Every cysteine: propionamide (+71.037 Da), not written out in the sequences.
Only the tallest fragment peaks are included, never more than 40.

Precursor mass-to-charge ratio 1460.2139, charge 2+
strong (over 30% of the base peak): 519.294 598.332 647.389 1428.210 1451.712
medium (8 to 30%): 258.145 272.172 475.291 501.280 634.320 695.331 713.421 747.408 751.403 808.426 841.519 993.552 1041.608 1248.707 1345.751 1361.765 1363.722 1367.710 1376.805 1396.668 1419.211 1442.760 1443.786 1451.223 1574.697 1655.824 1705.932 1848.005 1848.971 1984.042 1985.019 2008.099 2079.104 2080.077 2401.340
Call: no confident match
Precursor neutral mass: 2918.413 Da

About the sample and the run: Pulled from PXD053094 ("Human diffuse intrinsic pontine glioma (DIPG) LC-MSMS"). Sampled organism(s): Homo sapiens. Recorded for this sample: material: anti-Flag immunoprecipitate from whole-cell lysate; extract: Flag affinity pull-down, SDS-PAGE gel bands. The enzyme used for digestion was trypsin. Measured on Q Exactive HF (HCD).